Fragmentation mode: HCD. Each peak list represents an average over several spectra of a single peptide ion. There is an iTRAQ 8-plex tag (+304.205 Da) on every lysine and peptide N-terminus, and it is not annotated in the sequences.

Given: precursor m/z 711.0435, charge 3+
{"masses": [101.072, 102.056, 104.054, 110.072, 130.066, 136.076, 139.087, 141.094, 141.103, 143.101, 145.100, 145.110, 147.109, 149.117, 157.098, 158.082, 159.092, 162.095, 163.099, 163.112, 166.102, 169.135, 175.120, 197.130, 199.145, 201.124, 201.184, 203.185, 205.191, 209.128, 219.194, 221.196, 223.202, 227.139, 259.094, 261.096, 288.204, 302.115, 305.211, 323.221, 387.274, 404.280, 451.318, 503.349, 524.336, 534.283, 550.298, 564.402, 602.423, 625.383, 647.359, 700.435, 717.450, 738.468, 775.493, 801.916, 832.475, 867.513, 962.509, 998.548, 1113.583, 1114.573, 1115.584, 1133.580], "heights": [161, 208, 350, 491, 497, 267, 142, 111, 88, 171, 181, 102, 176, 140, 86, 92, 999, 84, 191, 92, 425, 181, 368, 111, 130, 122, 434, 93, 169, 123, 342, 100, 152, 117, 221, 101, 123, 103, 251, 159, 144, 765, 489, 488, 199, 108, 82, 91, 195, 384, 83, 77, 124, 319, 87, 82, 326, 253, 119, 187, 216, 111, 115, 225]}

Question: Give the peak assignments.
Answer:
m/z 175.12: y1
m/z 288.20: y2
m/z 387.27: y3
m/z 524.34: y4
m/z 625.38: y5
m/z 738.47: y6
m/z 867.51: y7
m/z 998.55: y8
m/z 1113.58: y9
m/z 404.28: b1
m/z 503.35: b2
m/z 602.42: b3
m/z 717.45: b4
m/z 832.48: b5
m/z 1133.58: b7
m/z 1115.58: b7-18
m/z 199.15: int. VV
m/z 261.10: int. ME
m/z 302.12: int. DW
m/z 102.06: imm(E)
m/z 104.05: imm(M)
m/z 110.07: imm(H)
m/z 159.09: imm(W)
m/z 305.21: tag ion
m/z 1114.57: y9 M+1

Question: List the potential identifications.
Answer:
1. VVVDDWDMEITHVIR 99%

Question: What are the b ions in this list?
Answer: b1, b2, b3, b4, b5 and b7.

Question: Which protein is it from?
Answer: Glutamate--tRNA ligase (gltX, P04805), residues 185 to 199.

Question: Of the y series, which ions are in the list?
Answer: y1, y2, y3, y4, y5, y6, y7, y8 and y9.

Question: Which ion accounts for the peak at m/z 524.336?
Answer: At m/z 524.336: y4, corresponding to the last 4 residues (HVIR), charge 1+.